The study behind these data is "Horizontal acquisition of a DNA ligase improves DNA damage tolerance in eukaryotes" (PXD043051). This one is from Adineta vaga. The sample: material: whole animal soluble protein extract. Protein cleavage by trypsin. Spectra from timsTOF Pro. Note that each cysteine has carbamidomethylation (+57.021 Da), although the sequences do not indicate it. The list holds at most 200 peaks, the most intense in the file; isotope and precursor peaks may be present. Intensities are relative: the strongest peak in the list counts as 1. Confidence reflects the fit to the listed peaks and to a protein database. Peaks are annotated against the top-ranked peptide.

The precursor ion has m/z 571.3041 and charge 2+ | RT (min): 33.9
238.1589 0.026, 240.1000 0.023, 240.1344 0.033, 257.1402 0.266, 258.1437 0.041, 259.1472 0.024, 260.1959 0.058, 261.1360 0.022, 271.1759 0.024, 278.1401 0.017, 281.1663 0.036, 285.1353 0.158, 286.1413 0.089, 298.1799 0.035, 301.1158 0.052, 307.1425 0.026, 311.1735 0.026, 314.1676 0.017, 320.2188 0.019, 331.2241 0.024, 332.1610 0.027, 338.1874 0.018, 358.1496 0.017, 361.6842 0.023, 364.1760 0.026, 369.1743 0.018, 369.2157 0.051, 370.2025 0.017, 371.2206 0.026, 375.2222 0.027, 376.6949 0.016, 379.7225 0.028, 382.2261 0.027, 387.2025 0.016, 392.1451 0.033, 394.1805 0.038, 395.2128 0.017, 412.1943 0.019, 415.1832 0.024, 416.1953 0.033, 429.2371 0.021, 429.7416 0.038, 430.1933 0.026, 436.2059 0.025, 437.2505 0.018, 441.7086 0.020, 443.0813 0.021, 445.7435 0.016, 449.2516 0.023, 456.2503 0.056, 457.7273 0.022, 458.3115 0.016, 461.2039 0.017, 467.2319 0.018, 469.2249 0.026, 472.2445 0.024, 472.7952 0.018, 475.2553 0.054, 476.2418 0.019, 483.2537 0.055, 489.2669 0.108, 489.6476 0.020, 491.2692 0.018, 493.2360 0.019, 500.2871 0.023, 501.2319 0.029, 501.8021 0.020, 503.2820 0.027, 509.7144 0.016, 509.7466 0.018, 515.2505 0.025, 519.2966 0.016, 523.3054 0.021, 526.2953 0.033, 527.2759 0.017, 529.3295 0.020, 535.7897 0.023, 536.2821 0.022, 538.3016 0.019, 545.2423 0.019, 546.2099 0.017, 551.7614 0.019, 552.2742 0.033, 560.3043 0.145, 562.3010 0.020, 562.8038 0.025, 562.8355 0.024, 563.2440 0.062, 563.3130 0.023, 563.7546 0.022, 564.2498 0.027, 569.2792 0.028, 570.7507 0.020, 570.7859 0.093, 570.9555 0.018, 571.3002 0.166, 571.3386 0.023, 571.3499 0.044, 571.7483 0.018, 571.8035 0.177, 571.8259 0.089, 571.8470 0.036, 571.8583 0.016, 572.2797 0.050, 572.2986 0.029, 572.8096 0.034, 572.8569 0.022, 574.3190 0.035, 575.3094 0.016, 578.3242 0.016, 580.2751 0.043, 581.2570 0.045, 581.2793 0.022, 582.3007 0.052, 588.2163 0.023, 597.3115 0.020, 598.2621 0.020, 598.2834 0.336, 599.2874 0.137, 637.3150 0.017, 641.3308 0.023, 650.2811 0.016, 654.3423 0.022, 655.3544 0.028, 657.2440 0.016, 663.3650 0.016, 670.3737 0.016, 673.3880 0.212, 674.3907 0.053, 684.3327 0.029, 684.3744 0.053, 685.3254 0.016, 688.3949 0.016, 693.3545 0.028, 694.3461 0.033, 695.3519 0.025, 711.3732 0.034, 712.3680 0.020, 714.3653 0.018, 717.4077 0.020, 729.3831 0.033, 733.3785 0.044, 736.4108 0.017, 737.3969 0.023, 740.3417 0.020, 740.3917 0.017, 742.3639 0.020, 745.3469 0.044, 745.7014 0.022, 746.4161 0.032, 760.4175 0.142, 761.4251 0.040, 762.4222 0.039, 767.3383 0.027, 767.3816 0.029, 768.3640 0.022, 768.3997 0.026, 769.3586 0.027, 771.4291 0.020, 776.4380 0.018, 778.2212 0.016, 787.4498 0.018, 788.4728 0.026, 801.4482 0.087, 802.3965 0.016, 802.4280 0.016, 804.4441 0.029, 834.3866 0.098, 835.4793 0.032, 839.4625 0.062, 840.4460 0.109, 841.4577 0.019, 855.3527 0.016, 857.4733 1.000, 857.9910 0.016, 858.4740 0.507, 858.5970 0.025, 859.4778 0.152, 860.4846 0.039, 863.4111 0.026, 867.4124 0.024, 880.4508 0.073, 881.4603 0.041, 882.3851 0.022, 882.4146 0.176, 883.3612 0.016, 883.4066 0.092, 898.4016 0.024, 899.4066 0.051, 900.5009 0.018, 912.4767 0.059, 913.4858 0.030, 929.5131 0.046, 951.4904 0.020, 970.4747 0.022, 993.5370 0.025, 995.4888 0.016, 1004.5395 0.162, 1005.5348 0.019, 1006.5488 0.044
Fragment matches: no assignments
Assignment: no reliable match
Precursor neutral mass: 1140.594 Da